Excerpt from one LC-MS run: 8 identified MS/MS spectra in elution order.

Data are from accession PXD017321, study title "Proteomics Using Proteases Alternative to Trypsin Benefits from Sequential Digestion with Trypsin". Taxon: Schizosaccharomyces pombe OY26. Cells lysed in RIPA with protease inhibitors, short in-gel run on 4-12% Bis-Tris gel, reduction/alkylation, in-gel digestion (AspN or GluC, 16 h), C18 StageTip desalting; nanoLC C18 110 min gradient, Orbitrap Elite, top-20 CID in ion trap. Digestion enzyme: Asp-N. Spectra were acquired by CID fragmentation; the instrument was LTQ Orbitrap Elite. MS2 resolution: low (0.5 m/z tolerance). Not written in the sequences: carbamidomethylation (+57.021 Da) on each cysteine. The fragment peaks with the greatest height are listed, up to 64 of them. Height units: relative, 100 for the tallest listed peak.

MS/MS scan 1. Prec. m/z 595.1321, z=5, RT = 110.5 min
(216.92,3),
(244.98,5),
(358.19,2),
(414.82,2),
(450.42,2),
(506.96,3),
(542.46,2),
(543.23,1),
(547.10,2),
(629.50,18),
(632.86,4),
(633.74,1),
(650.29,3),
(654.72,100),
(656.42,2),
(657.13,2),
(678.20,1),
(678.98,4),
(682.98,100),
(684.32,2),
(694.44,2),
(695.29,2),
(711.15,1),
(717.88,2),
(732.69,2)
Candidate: DEITYRLNALERLSTIALALGPERTR [fairly confident, 90%]
Formula: C129H219N39O41
Calculated mass: 2970.6251 Da
Fragment assignments:
(216.92,3) <none>,
(244.98,5) <b2>,
(358.19,2) <none>,
(414.82,2) <none>,
(450.42,2) <y8++>,
(506.96,3) <y9++>,
(542.46,2) <y10++>,
(543.23,1) <none>,
(547.10,2) <none>,
(629.50,18) <none>,
(632.86,4) <y17+++>,
(633.74,1) <none>,
(650.29,3) <none>,
(654.72,100) <none>,
(656.42,2) <none>,
(657.13,2) <none>,
(678.20,1) <none>,
(678.98,4) <none>,
(682.98,100) <none>,
(684.32,2) <none>,
(694.44,2) <none>,
(695.29,2) <none>,
(711.15,1) <none>,
(717.88,2) <none>,
(732.69,2) <none>

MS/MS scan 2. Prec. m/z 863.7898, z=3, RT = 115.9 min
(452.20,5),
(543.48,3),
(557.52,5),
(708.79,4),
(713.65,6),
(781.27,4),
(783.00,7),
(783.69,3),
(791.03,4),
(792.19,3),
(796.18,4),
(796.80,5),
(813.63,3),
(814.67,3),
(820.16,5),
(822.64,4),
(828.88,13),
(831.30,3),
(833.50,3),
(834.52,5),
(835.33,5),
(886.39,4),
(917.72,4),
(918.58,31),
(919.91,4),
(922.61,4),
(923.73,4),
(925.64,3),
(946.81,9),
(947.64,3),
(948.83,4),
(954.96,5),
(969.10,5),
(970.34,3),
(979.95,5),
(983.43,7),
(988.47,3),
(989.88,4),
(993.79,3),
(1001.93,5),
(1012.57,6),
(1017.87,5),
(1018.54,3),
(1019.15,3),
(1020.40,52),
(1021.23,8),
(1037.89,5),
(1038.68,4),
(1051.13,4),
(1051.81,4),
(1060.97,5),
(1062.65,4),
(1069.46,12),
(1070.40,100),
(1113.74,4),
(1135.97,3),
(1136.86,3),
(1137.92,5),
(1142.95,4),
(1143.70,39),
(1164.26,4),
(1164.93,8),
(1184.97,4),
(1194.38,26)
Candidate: DM[Oxidation]PELERLLPVVRGNVGFVFTNA [fairly confident, 90%]
Formula: C116H185N31O34S
Calculated mass: 2588.3421 Da
Fragment assignments:
(452.20,5) <y4>,
(543.48,3) <none>,
(557.52,5) <none>,
(708.79,4) <none>,
(713.65,6) <none>,
(781.27,4) <none>,
(783.00,7) <none>,
(783.69,3) <none>,
(791.03,4) <none>,
(792.19,3) <none>,
(796.18,4) <none>,
(796.80,5) <none>,
(813.63,3) <none>,
(814.67,3) <none>,
(820.16,5) <none>,
(822.64,4) <none>,
(828.88,13) <none>,
(831.30,3) <none>,
(833.50,3) <none>,
(834.52,5) <none>,
(835.33,5) <none>,
(886.39,4) <none>,
(917.72,4) <none>,
(918.58,31) <none>,
(919.91,4) <none>,
(922.61,4) <none>,
(923.73,4) <none>,
(925.64,3) <none>,
(946.81,9) <b17++>,
(947.64,3) <none>,
(948.83,4) <none>,
(954.96,5) <none>,
(969.10,5) <none>,
(970.34,3) <none>,
(979.95,5) <none>,
(983.43,7) <none>,
(988.47,3) <none>,
(989.88,4) <none>,
(993.79,3) <none>,
(1001.93,5) <none>,
(1012.57,6) <none>,
(1017.87,5) <none>,
(1018.54,3) <none>,
(1019.15,3) <none>,
(1020.40,52) <b18++>,
(1021.23,8) <none>,
(1037.89,5) <none>,
(1038.68,4) <none>,
(1051.13,4) <y19++>,
(1051.81,4) <none>,
(1060.97,5) <none>,
(1062.65,4) <none>,
(1069.46,12) <b19++>,
(1070.40,100) <none>,
(1113.74,4) <none>,
(1135.97,3) <none>,
(1136.86,3) <none>,
(1137.92,5) <none>,
(1142.95,4) <none>,
(1143.70,39) <none>,
(1164.26,4) <none>,
(1164.93,8) <none>,
(1184.97,4) <none>,
(1194.38,26) <none>

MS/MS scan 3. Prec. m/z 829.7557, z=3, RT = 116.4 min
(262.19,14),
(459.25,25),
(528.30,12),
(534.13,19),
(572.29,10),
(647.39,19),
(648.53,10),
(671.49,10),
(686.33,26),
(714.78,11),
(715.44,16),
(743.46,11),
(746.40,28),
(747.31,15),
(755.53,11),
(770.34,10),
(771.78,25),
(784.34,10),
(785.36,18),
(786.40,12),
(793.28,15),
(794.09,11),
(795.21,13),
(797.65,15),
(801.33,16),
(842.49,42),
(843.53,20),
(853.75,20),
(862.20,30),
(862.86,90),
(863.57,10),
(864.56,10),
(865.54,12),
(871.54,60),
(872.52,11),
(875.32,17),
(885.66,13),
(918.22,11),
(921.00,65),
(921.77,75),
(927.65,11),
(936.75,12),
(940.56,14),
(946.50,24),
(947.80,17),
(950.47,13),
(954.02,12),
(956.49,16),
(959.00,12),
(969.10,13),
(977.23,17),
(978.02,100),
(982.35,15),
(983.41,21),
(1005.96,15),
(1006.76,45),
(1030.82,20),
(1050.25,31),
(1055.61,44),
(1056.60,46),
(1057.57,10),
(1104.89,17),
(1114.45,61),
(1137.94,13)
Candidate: [Acetyl]-ASVRETGVNVSNDGITVVLGSQWG [confident, 99%]
Formula: C106H171N31O38
Calculated mass: 2486.2401 Da
Fragment assignments:
(262.19,14) <y2>,
(459.25,25) <y4-H2O>,
(528.30,12) <b10++>,
(534.13,19) <y5>,
(572.29,10) <none>,
(647.39,19) <y6>,
(648.53,10) <y6 M+1>,
(671.49,10) <none>,
(686.33,26) <b6 or b13++>,
(714.78,11) <b14++>,
(715.44,16) <none>,
(743.46,11) <b7>,
(746.40,28) <y7>,
(747.31,15) <y7 M+1>,
(755.53,11) <none>,
(770.34,10) <none>,
(771.78,25) <none>,
(784.34,10) <none>,
(785.36,18) <none>,
(786.40,12) <none>,
(793.28,15) <none>,
(794.09,11) <none>,
(795.21,13) <none>,
(797.65,15) <none>,
(801.33,16) <none>,
(842.49,42) <b8>,
(843.53,20) <b8 M+1>,
(853.75,20) <none>,
(862.20,30) <none>,
(862.86,90) <none>,
(863.57,10) <none>,
(864.56,10) <none>,
(865.54,12) <none>,
(871.54,60) <b17++>,
(872.52,11) <none>,
(875.32,17) <none>,
(885.66,13) <none>,
(918.22,11) <none>,
(921.00,65) <b18++>,
(921.77,75) <none>,
(927.65,11) <none>,
(936.75,12) <none>,
(940.56,14) <none>,
(946.50,24) <y9>,
(947.80,17) <none>,
(950.47,13) <none>,
(954.02,12) <none>,
(956.49,16) <b9>,
(959.00,12) <none>,
(969.10,13) <none>,
(977.23,17) <none>,
(978.02,100) <none>,
(982.35,15) <none>,
(983.41,21) <none>,
(1005.96,15) <b20++>,
(1006.76,45) <none>,
(1030.82,20) <none>,
(1050.25,31) <none>,
(1055.61,44) <b10>,
(1056.60,46) <none>,
(1057.57,10) <none>,
(1104.89,17) <none>,
(1114.45,61) <none>,
(1137.94,13) <none>

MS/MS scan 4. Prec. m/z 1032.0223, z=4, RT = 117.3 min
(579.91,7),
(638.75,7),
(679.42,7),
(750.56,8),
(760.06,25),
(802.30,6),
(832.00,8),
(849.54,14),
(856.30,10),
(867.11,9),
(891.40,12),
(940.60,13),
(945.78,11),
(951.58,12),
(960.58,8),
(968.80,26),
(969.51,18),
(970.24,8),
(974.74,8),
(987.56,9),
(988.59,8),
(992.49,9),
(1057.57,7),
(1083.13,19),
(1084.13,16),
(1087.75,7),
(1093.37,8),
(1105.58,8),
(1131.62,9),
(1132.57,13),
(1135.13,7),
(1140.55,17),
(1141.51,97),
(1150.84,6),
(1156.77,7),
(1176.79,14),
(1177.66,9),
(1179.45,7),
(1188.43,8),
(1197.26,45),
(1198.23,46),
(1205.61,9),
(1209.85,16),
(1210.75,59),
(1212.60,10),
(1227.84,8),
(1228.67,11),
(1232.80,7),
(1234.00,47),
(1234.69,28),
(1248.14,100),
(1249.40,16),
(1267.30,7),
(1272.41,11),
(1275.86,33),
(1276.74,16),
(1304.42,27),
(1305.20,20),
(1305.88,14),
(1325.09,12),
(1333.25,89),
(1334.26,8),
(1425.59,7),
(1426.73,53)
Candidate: DPTIAPIRGALAVWGLTIDDLGVASFHGTSTKANEKNEC [fairly confident, 90%]
Formula: C180H286N50O59S
Calculated mass: 4124.0637 Da
Fragment assignments:
(579.91,7) <none>,
(638.75,7) <none>,
(679.42,7) <y5>,
(750.56,8) <none>,
(760.06,25) <b15++>,
(802.30,6) <none>,
(832.00,8) <none>,
(849.54,14) <none>,
(856.30,10) <none>,
(867.11,9) <b17++>,
(891.40,12) <none>,
(940.60,13) <y17++>,
(945.78,11) <none>,
(951.58,12) <none>,
(960.58,8) <none>,
(968.80,26) <none>,
(969.51,18) <none>,
(970.24,8) <none>,
(974.74,8) <none>,
(987.56,9) <none>,
(988.59,8) <none>,
(992.49,9) <y8 or b10>,
(1057.57,7) <none>,
(1083.13,19) <y20++>,
(1084.13,16) <none>,
(1087.75,7) <none>,
(1093.37,8) <y9>,
(1105.58,8) <b11>,
(1131.62,9) <y21-H2O++>,
(1132.57,13) <none>,
(1135.13,7) <none>,
(1140.55,17) <y21++>,
(1141.51,97) <none>,
(1150.84,6) <none>,
(1156.77,7) <none>,
(1176.79,14) <b12>,
(1177.66,9) <b12 M+1>,
(1179.45,7) <none>,
(1188.43,8) <none>,
(1197.26,45) <y22++>,
(1198.23,46) <none>,
(1205.61,9) <none>,
(1209.85,16) <none>,
(1210.75,59) <none>,
(1212.60,10) <none>,
(1227.84,8) <none>,
(1228.67,11) <none>,
(1232.80,7) <none>,
(1234.00,47) <y35+++>,
(1234.69,28) <none>,
(1248.14,100) <none>,
(1249.40,16) <none>,
(1267.30,7) <none>,
(1272.41,11) <none>,
(1275.86,33) <b13>,
(1276.74,16) <b13 M+1>,
(1304.42,27) <y24++>,
(1305.20,20) <none>,
(1305.88,14) <none>,
(1325.09,12) <none>,
(1333.25,89) <none>,
(1334.26,8) <none>,
(1425.59,7) <y26++>,
(1426.73,53) <none>

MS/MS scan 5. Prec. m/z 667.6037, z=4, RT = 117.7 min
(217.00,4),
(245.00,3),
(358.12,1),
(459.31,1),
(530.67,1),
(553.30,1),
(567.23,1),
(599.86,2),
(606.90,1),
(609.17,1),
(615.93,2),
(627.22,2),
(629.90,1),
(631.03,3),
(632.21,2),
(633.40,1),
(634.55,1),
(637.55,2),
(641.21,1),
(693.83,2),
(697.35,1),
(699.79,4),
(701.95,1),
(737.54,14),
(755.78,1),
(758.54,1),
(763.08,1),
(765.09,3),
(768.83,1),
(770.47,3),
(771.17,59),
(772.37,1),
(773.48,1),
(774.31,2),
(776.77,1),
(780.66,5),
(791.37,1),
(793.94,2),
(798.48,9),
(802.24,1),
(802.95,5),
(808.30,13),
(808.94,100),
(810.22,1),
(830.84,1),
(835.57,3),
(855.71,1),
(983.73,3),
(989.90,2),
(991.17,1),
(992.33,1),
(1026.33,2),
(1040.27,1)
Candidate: DELTLEGIKQFYVAVEKEEWKL [confident, 99%]
Formula: C124H191N27O38
Calculated mass: 2666.3843 Da
Fragment assignments:
(217.00,4) <a2>,
(245.00,3) <b2>,
(358.12,1) <none>,
(459.31,1) <none>,
(530.67,1) <none>,
(553.30,1) <none>,
(567.23,1) <none>,
(599.86,2) <y14+++>,
(606.90,1) <none>,
(609.17,1) <none>,
(615.93,2) <y10++>,
(627.22,2) <none>,
(629.90,1) <none>,
(631.03,3) <none>,
(632.21,2) <none>,
(633.40,1) <none>,
(634.55,1) <none>,
(637.55,2) <none>,
(641.21,1) <none>,
(693.83,2) <none>,
(697.35,1) <none>,
(699.79,4) <none>,
(701.95,1) <none>,
(737.54,14) <y18+++>,
(755.78,1) <none>,
(758.54,1) <none>,
(763.08,1) <none>,
(765.09,3) <none>,
(768.83,1) <none>,
(770.47,3) <none>,
(771.17,59) <y12++>,
(772.37,1) <none>,
(773.48,1) <none>,
(774.31,2) <none>,
(776.77,1) <none>,
(780.66,5) <none>,
(791.37,1) <none>,
(793.94,2) <none>,
(798.48,9) <none>,
(802.24,1) <none>,
(802.95,5) <none>,
(808.30,13) <none>,
(808.94,100) <y20+++>,
(810.22,1) <none>,
(830.84,1) <none>,
(835.57,3) <none>,
(855.71,1) <none>,
(983.73,3) <none>,
(989.90,2) <none>,
(991.17,1) <none>,
(992.33,1) <none>,
(1026.33,2) <none>,
(1040.27,1) <none>

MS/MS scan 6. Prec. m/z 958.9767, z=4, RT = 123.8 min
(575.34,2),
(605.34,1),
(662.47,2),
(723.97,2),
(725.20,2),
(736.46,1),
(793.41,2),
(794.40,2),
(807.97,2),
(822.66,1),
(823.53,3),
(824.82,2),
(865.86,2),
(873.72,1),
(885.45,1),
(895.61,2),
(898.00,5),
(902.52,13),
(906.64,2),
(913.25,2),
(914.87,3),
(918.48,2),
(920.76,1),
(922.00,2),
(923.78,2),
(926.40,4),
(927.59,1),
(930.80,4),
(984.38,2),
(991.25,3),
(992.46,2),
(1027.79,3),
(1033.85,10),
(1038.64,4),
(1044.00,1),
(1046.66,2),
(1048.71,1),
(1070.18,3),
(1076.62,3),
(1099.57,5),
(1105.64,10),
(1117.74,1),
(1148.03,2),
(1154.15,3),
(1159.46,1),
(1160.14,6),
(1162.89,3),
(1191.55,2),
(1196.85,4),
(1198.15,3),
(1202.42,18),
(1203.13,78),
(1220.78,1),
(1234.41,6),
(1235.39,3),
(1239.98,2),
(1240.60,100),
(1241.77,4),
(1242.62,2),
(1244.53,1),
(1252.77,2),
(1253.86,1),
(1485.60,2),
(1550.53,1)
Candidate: DIKEKLCYVALDFEQELQTAAQSSSLEKSYELP [fairly confident, 90%]
Formula: C169H266N40O59S
Calculated mass: 3831.8765 Da
Fragment assignments:
(575.34,2) <none>,
(605.34,1) <none>,
(662.47,2) <none>,
(723.97,2) <none>,
(725.20,2) <none>,
(736.46,1) <none>,
(793.41,2) <none>,
(794.40,2) <none>,
(807.97,2) <none>,
(822.66,1) <none>,
(823.53,3) <none>,
(824.82,2) <none>,
(865.86,2) <none>,
(873.72,1) <none>,
(885.45,1) <none>,
(895.61,2) <none>,
(898.00,5) <none>,
(902.52,13) <none>,
(906.64,2) <none>,
(913.25,2) <none>,
(914.87,3) <none>,
(918.48,2) <none>,
(920.76,1) <none>,
(922.00,2) <none>,
(923.78,2) <none>,
(926.40,4) <y17++>,
(927.59,1) <none>,
(930.80,4) <none>,
(984.38,2) <none>,
(991.25,3) <none>,
(992.46,2) <none>,
(1027.79,3) <none>,
(1033.85,10) <none>,
(1038.64,4) <none>,
(1044.00,1) <none>,
(1046.66,2) <none>,
(1048.71,1) <none>,
(1070.18,3) <none>,
(1076.62,3) <none>,
(1099.57,5) <none>,
(1105.64,10) <none>,
(1117.74,1) <none>,
(1148.03,2) <none>,
(1154.15,3) <none>,
(1159.46,1) <none>,
(1160.14,6) <none>,
(1162.89,3) <b19++>,
(1191.55,2) <none>,
(1196.85,4) <none>,
(1198.15,3) <b20++>,
(1202.42,18) <y31+++ or b31+++>,
(1203.13,78) <none>,
(1220.78,1) <none>,
(1234.41,6) <none>,
(1235.39,3) <none>,
(1239.98,2) <none>,
(1240.60,100) <none>,
(1241.77,4) <none>,
(1242.62,2) <none>,
(1244.53,1) <none>,
(1252.77,2) <none>,
(1253.86,1) <none>,
(1485.60,2) <none>,
(1550.53,1) <none>

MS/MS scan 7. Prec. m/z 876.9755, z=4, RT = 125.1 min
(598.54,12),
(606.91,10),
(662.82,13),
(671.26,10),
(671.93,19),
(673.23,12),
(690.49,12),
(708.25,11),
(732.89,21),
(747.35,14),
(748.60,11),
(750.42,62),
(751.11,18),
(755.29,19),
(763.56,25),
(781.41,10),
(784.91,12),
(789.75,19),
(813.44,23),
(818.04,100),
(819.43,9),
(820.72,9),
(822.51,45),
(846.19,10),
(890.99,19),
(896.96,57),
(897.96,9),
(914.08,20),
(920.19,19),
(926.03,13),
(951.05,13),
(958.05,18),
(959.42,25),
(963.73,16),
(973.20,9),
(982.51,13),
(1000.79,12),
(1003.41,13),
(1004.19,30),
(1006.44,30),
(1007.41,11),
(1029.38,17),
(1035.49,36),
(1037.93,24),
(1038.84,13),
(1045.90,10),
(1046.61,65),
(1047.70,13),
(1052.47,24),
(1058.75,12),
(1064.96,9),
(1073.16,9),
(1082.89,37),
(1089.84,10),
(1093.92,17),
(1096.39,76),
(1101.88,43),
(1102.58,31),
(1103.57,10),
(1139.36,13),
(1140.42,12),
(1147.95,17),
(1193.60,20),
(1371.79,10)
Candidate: DAIKPTLMQTLEGTPALVHAGPFANISIGASSILA [fairly confident, 90%]
Formula: C157H258N40O48S
Calculated mass: 3503.8698 Da
Fragment assignments:
(598.54,12) <none>,
(606.91,10) <b11++>,
(662.82,13) <none>,
(671.26,10) <none>,
(671.93,19) <none>,
(673.23,12) <none>,
(690.49,12) <none>,
(708.25,11) <none>,
(732.89,21) <none>,
(747.35,14) <none>,
(748.60,11) <none>,
(750.42,62) <b14++>,
(751.11,18) <none>,
(755.29,19) <none>,
(763.56,25) <none>,
(781.41,10) <none>,
(784.91,12) <none>,
(789.75,19) <none>,
(813.44,23) <y17++>,
(818.04,100) <none>,
(819.43,9) <none>,
(820.72,9) <none>,
(822.51,45) <none>,
(846.19,10) <none>,
(890.99,19) <b17++>,
(896.96,57) <none>,
(897.96,9) <none>,
(914.08,20) <none>,
(920.19,19) <none>,
(926.03,13) <none>,
(951.05,13) <none>,
(958.05,18) <none>,
(959.42,25) <none>,
(963.73,16) <none>,
(973.20,9) <none>,
(982.51,13) <none>,
(1000.79,12) <none>,
(1003.41,13) <none>,
(1004.19,30) <none>,
(1006.44,30) <none>,
(1007.41,11) <none>,
(1029.38,17) <none>,
(1035.49,36) <none>,
(1037.93,24) <none>,
(1038.84,13) <none>,
(1045.90,10) <none>,
(1046.61,65) <none>,
(1047.70,13) <none>,
(1052.47,24) <none>,
(1058.75,12) <none>,
(1064.96,9) <none>,
(1073.16,9) <b21++>,
(1082.89,37) <y23++>,
(1089.84,10) <none>,
(1093.92,17) <none>,
(1096.39,76) <none>,
(1101.88,43) <b33+++>,
(1102.58,31) <none>,
(1103.57,10) <none>,
(1139.36,13) <none>,
(1140.42,12) <none>,
(1147.95,17) <none>,
(1193.60,20) <none>,
(1371.79,10) <none>

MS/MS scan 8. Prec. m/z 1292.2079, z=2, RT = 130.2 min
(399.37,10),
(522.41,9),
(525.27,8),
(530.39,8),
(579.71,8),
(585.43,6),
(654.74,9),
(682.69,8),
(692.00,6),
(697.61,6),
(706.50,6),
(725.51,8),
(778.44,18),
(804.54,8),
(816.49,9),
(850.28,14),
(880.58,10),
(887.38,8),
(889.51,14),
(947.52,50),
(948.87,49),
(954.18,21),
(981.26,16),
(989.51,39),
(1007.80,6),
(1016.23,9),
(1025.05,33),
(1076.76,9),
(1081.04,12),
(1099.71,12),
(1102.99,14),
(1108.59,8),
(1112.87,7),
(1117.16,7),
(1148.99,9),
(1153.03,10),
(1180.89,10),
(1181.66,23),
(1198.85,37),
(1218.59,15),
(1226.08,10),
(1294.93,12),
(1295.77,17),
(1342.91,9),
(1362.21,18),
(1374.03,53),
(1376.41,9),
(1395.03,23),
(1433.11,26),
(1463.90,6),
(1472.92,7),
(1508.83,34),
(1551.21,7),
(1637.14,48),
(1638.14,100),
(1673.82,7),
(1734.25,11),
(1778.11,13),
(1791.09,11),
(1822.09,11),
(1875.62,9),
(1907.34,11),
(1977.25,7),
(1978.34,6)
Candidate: DAGTIAGLNVIRIVNEPTAAAIAYGL [fairly confident, 90%]
Formula: C115H191N31O36
Calculated mass: 2582.4068 Da
Fragment assignments:
(399.37,10) <none>,
(522.41,9) <none>,
(525.27,8) <none>,
(530.39,8) <none>,
(579.71,8) <none>,
(585.43,6) <none>,
(654.74,9) <none>,
(682.69,8) <none>,
(692.00,6) <none>,
(697.61,6) <b14++>,
(706.50,6) <none>,
(725.51,8) <none>,
(778.44,18) <none>,
(804.54,8) <none>,
(816.49,9) <none>,
(850.28,14) <y9>,
(880.58,10) <none>,
(887.38,8) <none>,
(889.51,14) <none>,
(947.52,50) <y10>,
(948.87,49) <none>,
(954.18,21) <none>,
(981.26,16) <none>,
(989.51,39) <b20++>,
(1007.80,6) <b11-H2O>,
(1016.23,9) <none>,
(1025.05,33) <b21++>,
(1076.76,9) <y11>,
(1081.04,12) <none>,
(1099.71,12) <none>,
(1102.99,14) <none>,
(1108.59,8) <none>,
(1112.87,7) <none>,
(1117.16,7) <none>,
(1148.99,9) <none>,
(1153.03,10) <none>,
(1180.89,10) <none>,
(1181.66,23) <b12>,
(1198.85,37) <none>,
(1218.59,15) <none>,
(1226.08,10) <none>,
(1294.93,12) <b13>,
(1295.77,17) <none>,
(1342.91,9) <none>,
(1362.21,18) <none>,
(1374.03,53) <none>,
(1376.41,9) <none>,
(1395.03,23) <none>,
(1433.11,26) <none>,
(1463.90,6) <none>,
(1472.92,7) <none>,
(1508.83,34) <none>,
(1551.21,7) <none>,
(1637.14,48) <b16>,
(1638.14,100) <none>,
(1673.82,7) <none>,
(1734.25,11) <none>,
(1778.11,13) <none>,
(1791.09,11) <none>,
(1822.09,11) <none>,
(1875.62,9) <none>,
(1907.34,11) <none>,
(1977.25,7) <b20>,
(1978.34,6) <b20 M+1>